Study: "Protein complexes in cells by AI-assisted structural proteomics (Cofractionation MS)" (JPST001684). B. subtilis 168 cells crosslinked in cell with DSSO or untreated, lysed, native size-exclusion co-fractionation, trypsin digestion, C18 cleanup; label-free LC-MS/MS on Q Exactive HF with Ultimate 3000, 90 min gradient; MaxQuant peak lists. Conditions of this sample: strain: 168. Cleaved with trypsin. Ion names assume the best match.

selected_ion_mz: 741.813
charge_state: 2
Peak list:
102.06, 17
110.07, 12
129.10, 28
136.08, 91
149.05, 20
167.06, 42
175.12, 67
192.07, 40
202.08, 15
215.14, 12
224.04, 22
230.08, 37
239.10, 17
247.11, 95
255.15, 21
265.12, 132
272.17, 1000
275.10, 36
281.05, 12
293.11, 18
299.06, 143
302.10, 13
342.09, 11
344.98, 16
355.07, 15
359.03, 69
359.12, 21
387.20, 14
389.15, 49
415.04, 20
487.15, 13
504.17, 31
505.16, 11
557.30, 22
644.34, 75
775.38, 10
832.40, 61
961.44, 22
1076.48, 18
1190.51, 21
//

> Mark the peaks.
y1 +R 175.12 | y2 +P 272.17 | y3 +D 387.20 | y5 +GI 557.30 | y6 +S 644.34 | y7 +M 775.38 | y8 +G 832.40 | y9 +E 961.44 | y10 +D 1076.48 | y11 +N 1190.51 | b2 +EY 293.11 | y2-NH3 255.15 | b2-H2O 275.10 | b3-H2O 389.15 | b4-H2O 504.17 | b4-NH3 505.16 | a1 102.06 | a2 265.12 | internal ND-CO 202.08 | internal ND 230.08 | internal DEG 302.10 | internal NDE 359.12 | imm Y 136.08

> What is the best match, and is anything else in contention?
1) EYNDEGMSGIDPR: 99%

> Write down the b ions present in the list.
b2.

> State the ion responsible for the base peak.
The ion at m/z 272.17 is y2, corresponding to the last 2 residues (PR), charge 1+.

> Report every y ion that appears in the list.
y1, y2, y3, y5, y6, y7, y8, y9, y10 and y11.

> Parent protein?
ATP-dependent protease PrkA (prkA, P39134), residues 400 to 412.